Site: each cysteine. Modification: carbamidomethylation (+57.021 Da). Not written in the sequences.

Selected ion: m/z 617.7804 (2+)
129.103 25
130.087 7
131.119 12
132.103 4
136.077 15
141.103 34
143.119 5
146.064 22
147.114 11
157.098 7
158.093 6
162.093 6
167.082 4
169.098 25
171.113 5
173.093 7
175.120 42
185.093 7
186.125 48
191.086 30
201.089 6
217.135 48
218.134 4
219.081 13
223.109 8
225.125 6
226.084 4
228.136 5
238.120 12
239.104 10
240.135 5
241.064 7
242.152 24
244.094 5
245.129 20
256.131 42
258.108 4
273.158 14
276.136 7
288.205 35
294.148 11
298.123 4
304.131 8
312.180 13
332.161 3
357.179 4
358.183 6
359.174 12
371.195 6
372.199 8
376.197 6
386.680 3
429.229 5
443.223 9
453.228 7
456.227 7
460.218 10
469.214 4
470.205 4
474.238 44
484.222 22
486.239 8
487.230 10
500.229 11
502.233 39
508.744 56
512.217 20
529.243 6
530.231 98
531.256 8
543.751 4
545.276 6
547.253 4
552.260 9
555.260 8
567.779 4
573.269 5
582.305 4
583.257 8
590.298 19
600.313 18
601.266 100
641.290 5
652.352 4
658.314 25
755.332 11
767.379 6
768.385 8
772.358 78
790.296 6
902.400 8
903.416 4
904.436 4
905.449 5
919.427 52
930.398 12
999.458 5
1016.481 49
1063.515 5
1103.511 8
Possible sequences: {"MSPFNQSMHR": "99%"}
Molecular formula: C51H79N17O15S2; Calculated mass: 1233.5383 Da; Error: +6.4 ppm; Bond coverage: 8 of 9; Source protein: SHSP domain-containing protein (101736652, A0A8R1WFA8); Location: 30-39; Taxon: Bombyx mori; Order not shown by the fragments: Q6-S7
Peak labels:
mz,ion
772.36,y6
508.74,y8^2+
919.43,y7
1016.48,y8
175.12,y1
191.09,a2
658.31,y5
312.18,y2
219.08,b2
359.17,internal PFN
500.23,y8-NH3^2+
755.33,y6-NH3
460.22,y7^2+
487.23,internal PFNQ
552.26,y9^2+
443.22,y3
902.40,y7-NH3
1103.51,y9
158.09,y1-NH3
999.46,y8-NH3
641.29,y5-NH3
543.75,y9-NH3^2+
298.12,b3-H2O
386.68,y6^2+
332.16,internal SPF

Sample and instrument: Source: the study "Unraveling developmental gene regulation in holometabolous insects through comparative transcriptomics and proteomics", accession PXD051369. The sample was prepared from Bombyx mori. The proteins were cleaved with trypsin. Which instrument and fragmentation? Orbitrap Exploris 480 and HCD.